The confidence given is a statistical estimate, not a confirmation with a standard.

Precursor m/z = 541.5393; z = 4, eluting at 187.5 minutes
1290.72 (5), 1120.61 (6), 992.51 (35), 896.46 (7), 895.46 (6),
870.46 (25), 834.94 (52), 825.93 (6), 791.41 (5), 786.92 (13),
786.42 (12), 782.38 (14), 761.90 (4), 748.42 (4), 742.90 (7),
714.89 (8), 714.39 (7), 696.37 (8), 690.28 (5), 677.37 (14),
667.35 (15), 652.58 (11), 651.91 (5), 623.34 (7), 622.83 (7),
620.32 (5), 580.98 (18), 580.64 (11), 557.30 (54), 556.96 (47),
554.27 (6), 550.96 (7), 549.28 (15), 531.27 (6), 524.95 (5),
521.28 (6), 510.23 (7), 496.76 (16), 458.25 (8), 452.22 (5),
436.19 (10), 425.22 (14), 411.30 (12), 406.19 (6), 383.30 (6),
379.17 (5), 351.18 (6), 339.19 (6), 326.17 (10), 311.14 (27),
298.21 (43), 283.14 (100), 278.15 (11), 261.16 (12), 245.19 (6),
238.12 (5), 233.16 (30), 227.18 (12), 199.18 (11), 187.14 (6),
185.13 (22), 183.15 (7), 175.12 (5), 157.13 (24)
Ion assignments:
  157.13 int IA-28
  185.13 int IA
  233.16 int FI-28
  261.16 int FI
  278.15 y2
  283.14 a2
  311.14 b2
  326.17 int PLD
  379.17 int PSGH
  425.22 y3
  436.19 int PSGHG
  496.76 y8^2
  549.28 int PSGHGL
  554.27 y4
  556.96 y15^3
  557.30 y15^3+i
  580.64 y16^3
  580.98 y16^3+i
  667.35 y5
  714.39 y12^2
  714.89 y12^2+i
  742.90 y13^2
  782.38 y6
  786.42 y14^2
  786.92 y14^2+i
  825.93 y15-18^2
  834.94 y15^2
  870.46 y16^2
  895.46 y7
  992.51 y8
  1120.61 y9
  1290.72 y11
Best hit: YFIAPSGHGLKPLDIEFMK
How sure: almost certain, 99%
Lower-ranked matches: n/a
PTMs: none
Molecular formula: C103H155N23O26S
Monoisotopic mass: 2162.1234 Da
Matched intensity: 71%
Protein's organism: Homo sapiens
Neutral mass: 2162.128 Da
Order not shown by the fragments: Y1-F2, G9-L10, M18-K19

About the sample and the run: Sample organism: Homo sapiens. The sample: material: peripheral blood mononuclear cell nuclear extract; treatment: none (nuclear proteome); extract: nuclear extract, FASP digest; method: label-free, SAX fractionation; fraction: SAX pH 5. Fragmentation type: HCD.